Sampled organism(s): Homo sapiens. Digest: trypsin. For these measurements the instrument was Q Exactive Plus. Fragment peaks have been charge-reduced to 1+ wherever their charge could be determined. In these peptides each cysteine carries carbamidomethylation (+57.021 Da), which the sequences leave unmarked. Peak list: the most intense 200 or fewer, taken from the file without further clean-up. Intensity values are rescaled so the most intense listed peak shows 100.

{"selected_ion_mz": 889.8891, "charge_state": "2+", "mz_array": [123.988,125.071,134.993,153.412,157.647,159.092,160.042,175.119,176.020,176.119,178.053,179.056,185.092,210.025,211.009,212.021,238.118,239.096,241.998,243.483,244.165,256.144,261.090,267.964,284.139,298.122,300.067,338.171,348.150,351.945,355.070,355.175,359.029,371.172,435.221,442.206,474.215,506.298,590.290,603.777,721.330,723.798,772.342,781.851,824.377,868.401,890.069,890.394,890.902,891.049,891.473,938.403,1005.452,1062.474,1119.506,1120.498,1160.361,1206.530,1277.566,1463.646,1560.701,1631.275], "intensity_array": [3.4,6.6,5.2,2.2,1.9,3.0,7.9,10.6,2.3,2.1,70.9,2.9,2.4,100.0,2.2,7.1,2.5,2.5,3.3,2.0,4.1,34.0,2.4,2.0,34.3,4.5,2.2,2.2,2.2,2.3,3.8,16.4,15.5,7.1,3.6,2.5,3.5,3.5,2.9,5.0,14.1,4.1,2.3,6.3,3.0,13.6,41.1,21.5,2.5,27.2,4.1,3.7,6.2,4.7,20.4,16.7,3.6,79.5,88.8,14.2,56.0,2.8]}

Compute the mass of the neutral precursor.
From (m/z − 1.00728) × 2 we get 1777.764 Da.

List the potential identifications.
MSPWASGGHFMNTAER - 99%

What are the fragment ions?
175.12 y1, 590.29 y5, 721.33 y6, 868.40 y7, 1005.45 y8, 1062.47 y9, 1119.51 y10, 1206.53 y11, 603.78 y11²⁺, 1277.57 y12, 1463.65 y13, 1560.70 y14, 824.38 y15²⁺, 772.34 y14-NH3²⁺, 298.12 b3-H2O, 185.09 internal SP, 256.14 internal PW-CO, 284.14 internal PW, 355.18 internal PWA, 371.17 internal SPW, 442.21 internal SPWA, 159.09 immonium W

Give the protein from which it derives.
Beta-1,3-N-acetylglucosaminyltransferase lunatic fringe (LFNG, Q8NES3), residues 269 to 284.

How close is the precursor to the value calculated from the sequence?
The calculated value is m/z 889.8905, and the resulting error is -1.6 ppm.

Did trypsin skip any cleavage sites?
No missed sites.

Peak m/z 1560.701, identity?
Peak at m/z 1560.701, assigned y14: the last 14 residues (PWASGGHFMNTAER), charge 1+.